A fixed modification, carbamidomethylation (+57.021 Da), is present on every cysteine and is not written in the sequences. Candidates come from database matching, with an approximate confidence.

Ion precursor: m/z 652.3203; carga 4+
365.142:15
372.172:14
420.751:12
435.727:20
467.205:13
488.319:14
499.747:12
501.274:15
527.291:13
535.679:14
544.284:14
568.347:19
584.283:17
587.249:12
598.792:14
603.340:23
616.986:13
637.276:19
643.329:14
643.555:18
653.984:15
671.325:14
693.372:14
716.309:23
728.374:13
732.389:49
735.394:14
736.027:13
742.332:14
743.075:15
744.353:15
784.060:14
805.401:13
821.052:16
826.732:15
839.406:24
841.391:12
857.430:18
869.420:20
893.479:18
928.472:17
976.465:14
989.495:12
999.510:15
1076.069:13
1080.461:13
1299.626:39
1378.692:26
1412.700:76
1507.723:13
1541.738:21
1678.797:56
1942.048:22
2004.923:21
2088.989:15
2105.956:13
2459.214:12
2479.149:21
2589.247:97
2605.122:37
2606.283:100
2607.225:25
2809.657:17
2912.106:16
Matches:
1) KEELEEVAHELAETEHEN(deam)TVLR | 0.99
Mass error: +0.5 ppm | Matched intensity: 34%
Interpreted peaks: 488.319: y4; 499.747: y8++; 603.340: y5; 616.986: y16+++; 732.389: y6; 826.732: y21+++; 839.406: b7-H2O; 857.430: b7; 869.420: b15++; 928.472: b8; 989.495: y17++; 1299.626: y11; 1378.692: b12; 1412.700: y12; 1507.723: b13; 1541.738: y13; 1678.797: y14; 2088.989: y18-H2O

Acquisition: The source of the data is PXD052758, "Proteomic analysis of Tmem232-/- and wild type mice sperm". The sample originates from Mus musculus. The sample: material: sperm from caudal epididymis; time: 8 weeks old; multiplexed genotypes: Tmem232 knockout and wild type. Protease: trypsin. Measured on timsTOF Pro. Fragment m/z values are singly charged equivalents where a charge could be assigned, and as recorded otherwise.